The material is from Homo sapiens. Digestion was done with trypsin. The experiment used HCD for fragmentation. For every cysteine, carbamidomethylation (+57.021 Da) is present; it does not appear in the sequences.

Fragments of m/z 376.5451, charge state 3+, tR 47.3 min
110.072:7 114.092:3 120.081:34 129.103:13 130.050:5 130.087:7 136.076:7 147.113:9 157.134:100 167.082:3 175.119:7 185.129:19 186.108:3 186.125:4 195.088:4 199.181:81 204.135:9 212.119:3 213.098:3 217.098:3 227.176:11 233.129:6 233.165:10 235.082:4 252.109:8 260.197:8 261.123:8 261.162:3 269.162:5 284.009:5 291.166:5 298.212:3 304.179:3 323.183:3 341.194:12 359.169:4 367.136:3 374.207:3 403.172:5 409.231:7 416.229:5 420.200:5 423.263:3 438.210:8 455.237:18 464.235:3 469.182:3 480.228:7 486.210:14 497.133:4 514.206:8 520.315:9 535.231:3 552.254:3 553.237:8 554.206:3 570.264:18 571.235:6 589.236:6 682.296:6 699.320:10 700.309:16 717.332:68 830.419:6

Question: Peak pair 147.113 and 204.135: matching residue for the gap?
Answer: Taking the difference yields 57.022, in agreement with glycine (G), residue mass 57.021.

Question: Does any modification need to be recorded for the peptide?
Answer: Yes, specifically deamidation on N6.

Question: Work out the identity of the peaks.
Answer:
  147.11 y1
  204.14 y2
  341.19 y3
  455.24 y4
  570.26 y5
  717.33 y6
  359.17 y6++
  830.42 y7
  185.13 b2
  298.21 b3
  129.10 y1-H2O
  130.09 y1-NH3
  186.13 y2-H2O
  323.18 y3-H2O
  438.21 y4-NH3
  553.24 y5-NH3
  700.31 y6-NH3
  157.13 a2
  195.09 internal HG
  199.18 internal IL-CO
  227.18 internal IL
  233.17 internal IF-CO
  252.11 internal NH
  261.16 internal IF
  367.14 internal N[Deamidated]NH
  514.21 internal FN[Deamidated]NH
  110.07 imm. H
  120.08 imm. F

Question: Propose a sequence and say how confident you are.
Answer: AILIFN[Deamidated]NHGK (confidence 98%)